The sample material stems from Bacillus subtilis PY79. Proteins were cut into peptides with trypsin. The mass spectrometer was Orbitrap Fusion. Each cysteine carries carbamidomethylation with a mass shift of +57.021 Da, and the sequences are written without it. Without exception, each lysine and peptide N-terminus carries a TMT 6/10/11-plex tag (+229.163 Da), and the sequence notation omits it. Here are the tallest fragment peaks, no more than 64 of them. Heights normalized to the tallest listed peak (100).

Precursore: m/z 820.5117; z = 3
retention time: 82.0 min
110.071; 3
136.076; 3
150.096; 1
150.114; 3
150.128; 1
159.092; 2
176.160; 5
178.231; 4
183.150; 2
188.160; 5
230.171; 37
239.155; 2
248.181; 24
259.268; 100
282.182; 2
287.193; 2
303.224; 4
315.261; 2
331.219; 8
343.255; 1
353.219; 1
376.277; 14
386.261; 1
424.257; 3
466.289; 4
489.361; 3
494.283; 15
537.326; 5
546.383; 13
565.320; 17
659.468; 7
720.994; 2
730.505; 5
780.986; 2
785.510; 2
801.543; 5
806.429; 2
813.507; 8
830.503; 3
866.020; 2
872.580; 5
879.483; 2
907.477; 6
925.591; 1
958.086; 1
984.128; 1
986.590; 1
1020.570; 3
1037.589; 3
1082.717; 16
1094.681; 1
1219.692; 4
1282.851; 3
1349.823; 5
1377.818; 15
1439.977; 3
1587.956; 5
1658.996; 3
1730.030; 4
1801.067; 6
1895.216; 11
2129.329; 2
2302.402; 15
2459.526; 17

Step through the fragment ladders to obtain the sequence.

Precursor m/z = 820.5117, charge = 3+, neutral mass = 2458.513 Da.

Reading the y ions from the C-terminus, with water plus a proton (19.018) as the start:
y1 376.277: +357.259 = K(+229.16)
y2 489.361: +113.084 = L/I
y3 546.383: +57.022 = G
y4 659.468: +113.085 = L/I
y5 730.505: +71.037 = A
y6 801.543: +71.038 = A
y7 872.580: +71.037 = A
y9 1082.717: +210.137 = possibly L/I + P (order not shown)
y10 1439.977: +357.260 = K(+229.16)
y? 1895.216: +455.239 = an unassigned stretch
y? 2129.329: +234.113 = possibly A + Y, or F + S, or H + P (order not shown)
Mass difference, last y ion to MH+: 330.19 = T with the terminal +229.16

Reading the b ions from the N-terminus, with a proton (1.007) as the start:
b1 331.219: +330.212 = T with the terminal +229.16
b2 494.283: +163.064 = Y
b3 565.320: +71.037 = A
b? 806.429: +241.109 = an unassigned stretch
b? 907.477: +101.048 = T
b? 1377.818: +470.341 = possibly K(+229.16) + L/I (order not shown)
b? 1587.956: +210.138 = possibly L/I + P (order not shown)
b? 1658.996: +71.040 = A
b? 1730.030: +71.034 = A
b? 1801.067: +71.037 = A

The complement of y 1439.977 lies 113.07 from b 907.477: L/I

Combined: TYA{241.109}TLK{210.138}AAALGLK. These steps give only the mass of each gap. Each L may be isoleucine.

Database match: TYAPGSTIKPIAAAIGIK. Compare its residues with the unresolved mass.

241.109 = PGS (calculated 241.106)
210.138 = PI (calculated 210.137)
Calculated mass 2458.513 Da; observed 2458.513 Da.

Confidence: confident, 99%
Assignments: 136.076 (imm Y), 230.171 (tag ion), 282.182 (PIA internal), 303.224 (a1), 331.219 (b1), 353.219 (PIAA internal), 376.277 (y1), 424.257 (PIAAA internal), 466.289 (a2), 489.361 (y2), 494.283 (b2), 537.326 (a3), 546.383 (y3), 565.320 (b3), 659.468 (y4), 730.505 (y5), 801.543 (y6), 806.429 (b6), 813.507 (PGSTIK internal), 872.580 (y7), 879.483 (a7), 907.477 (b7), 1082.717 (y9), 1349.823 (a9), 1377.818 (b9), 1439.977 (y10), 1587.956 (b11), 1658.996 (b12), 1730.030 (b13), 1801.067 (b14), 1895.216 (y15), 2129.329 (y17), 2459.526 (precursor)